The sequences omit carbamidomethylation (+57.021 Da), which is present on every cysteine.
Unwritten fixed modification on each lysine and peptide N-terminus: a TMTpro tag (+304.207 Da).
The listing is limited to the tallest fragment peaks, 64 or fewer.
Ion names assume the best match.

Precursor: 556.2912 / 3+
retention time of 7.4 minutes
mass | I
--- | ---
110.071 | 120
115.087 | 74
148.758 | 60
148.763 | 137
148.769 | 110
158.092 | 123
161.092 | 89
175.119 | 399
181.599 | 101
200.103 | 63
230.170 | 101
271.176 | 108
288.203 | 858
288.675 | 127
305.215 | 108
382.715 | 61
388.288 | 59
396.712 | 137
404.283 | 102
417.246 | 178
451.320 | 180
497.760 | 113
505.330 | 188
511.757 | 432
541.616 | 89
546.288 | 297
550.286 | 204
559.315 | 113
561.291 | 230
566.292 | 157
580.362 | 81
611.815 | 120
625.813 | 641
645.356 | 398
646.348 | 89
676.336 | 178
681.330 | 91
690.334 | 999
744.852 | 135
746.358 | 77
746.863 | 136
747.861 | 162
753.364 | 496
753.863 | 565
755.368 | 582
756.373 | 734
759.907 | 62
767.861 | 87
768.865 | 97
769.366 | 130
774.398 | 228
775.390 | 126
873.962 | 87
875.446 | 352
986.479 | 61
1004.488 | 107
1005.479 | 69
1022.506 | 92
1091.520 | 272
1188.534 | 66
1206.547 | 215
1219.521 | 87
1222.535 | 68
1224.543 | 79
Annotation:
b9++ 690.334
y2+ 288.203
b8++ 625.813
b6++ 511.757
y1+ 175.119
y5+ 645.356
y7+ 875.446
y4+ 546.288
y9+ 1091.520
b7++ 561.291
y6+ 774.398
y10+ 1206.547
precursor-H2O+++ 550.286
y3+ 417.246
b4++ 396.712
b2++ 288.675
b4-NH3+ 775.390
y1-NH3+ 158.092
b2-NH3+ 559.315
whole tag 305.215
y2-NH3+ 271.176
y8+ 1004.488
b6+ 1022.506
b9-H2O++ 681.330
b3-NH3+ 646.348
b6-NH3+ 1005.479
y10-H2O+ 1188.534
y8-H2O+ 986.479
Shortlist:
1. RDSETEVEELR | 0.99
Modified residues: only the fixed ones
Calculated mass: 1665.8494 Da
Backbone bonds with an ion: 10 of 10
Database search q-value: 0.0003
Observed mass: 1665.852 Da

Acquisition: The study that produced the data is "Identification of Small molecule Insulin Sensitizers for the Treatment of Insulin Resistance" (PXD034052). Material from Mus musculus was analysed. The study develops a luminescence-based high-throughput assay for GLUT4 translocation and identifies a small-molecule insulin sensitizer that acts through Unc119 proteins, independently of PPAR. Proteomics samples were TMTpro 16-plex labelled, pooled and fractionated, so each run holds a mix of conditions. For digestion, trypsin was used. Which instrument and fragmentation? Orbitrap Eclipse and HCD.